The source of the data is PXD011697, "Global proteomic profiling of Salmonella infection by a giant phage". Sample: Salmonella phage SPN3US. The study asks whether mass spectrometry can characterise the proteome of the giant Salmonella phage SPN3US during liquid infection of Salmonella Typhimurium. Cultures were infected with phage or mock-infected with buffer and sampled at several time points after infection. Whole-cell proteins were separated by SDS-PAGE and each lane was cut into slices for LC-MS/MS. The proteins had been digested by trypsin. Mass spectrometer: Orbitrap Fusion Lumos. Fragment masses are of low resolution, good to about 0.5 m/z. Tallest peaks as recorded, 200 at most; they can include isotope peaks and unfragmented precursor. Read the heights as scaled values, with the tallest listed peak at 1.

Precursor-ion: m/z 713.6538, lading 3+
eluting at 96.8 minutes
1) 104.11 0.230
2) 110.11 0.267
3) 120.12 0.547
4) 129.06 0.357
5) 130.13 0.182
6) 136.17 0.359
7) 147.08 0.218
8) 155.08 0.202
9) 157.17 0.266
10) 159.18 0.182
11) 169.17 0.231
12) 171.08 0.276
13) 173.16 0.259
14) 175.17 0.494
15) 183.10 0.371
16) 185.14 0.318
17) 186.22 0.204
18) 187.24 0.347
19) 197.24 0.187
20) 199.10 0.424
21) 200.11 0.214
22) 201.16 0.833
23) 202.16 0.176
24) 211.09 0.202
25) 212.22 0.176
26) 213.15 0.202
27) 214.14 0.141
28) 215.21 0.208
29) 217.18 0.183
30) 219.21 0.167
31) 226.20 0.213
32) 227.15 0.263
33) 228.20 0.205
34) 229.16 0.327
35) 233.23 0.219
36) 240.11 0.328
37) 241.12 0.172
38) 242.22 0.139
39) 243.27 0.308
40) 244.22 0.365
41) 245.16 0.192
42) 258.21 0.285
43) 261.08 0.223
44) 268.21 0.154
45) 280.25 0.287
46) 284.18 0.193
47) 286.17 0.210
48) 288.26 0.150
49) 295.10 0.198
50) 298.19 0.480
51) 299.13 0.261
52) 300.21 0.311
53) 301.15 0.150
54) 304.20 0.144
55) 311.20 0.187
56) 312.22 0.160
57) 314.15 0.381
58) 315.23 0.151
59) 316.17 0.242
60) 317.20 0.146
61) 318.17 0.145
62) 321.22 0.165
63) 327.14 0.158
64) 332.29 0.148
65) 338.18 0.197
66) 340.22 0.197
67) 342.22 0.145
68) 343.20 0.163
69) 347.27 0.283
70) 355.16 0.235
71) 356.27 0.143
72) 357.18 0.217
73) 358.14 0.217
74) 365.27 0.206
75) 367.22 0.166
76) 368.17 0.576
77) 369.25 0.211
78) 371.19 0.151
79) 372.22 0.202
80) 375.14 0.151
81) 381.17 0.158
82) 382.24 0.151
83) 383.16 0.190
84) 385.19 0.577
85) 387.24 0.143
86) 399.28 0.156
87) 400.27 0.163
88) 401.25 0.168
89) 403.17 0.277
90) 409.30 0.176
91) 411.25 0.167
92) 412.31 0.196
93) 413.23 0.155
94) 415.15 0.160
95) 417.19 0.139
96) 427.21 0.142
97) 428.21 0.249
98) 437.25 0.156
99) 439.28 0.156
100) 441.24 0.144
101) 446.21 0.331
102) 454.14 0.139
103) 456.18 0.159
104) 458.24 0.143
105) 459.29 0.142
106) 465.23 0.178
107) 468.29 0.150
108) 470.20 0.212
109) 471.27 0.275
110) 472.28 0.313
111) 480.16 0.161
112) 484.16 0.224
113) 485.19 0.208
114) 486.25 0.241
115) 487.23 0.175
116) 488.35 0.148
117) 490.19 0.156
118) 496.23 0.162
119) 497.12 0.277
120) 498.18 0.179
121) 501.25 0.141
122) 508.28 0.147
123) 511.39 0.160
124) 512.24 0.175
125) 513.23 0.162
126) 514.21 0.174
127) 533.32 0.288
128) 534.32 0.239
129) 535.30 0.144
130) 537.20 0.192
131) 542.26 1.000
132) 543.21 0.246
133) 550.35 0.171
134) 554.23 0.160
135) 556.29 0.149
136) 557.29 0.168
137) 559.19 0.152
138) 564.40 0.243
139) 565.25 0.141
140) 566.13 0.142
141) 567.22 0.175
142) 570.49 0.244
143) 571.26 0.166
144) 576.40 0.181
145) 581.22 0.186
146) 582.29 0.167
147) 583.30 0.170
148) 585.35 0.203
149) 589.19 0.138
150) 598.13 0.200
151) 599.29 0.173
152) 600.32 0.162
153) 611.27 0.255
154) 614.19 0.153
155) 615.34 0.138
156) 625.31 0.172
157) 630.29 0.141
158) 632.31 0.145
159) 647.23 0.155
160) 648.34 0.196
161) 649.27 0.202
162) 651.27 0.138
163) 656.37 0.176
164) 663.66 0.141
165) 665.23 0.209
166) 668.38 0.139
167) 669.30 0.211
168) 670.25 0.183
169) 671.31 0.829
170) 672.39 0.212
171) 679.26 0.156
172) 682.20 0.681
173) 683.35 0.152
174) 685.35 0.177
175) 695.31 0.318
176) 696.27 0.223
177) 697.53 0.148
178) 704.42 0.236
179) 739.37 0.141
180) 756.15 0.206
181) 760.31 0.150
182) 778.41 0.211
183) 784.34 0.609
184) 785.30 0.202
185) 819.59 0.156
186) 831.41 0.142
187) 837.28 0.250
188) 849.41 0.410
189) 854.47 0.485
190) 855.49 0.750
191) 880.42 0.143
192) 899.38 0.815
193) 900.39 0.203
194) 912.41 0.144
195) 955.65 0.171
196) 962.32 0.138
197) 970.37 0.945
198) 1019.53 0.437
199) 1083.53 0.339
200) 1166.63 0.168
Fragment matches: 175.17 y(1), 338.18 y(2), 485.19 y(3), 243.27 y(3)²⁺, 542.26 y(4), 671.31 y(5), 784.34 y(6), 899.38 y(7), 970.37 y(8), 1083.53 y(9), 240.11 b(2), 368.17 b(3), 497.12 b(4), 611.27 b(5), 682.20 b(6), 739.37 b(7), 585.35 b(11)²⁺, 104.11 immonium M, 120.12 immonium F, 136.17 immonium Y, 543.21 y(4) iso1, 672.39 y(5) iso1, 683.35 b(6) iso1, 785.30 y(6) iso1, 900.39 y(7) iso1
Peptide: (pyro)-QQQENAGDMALADLEGFYR, confident
Theoretical neutral mass: 2137.9375 Da; Matched intensity: 22%; Backbone bonds with an ion: 15 of 18; Observed mass: 2137.940 Da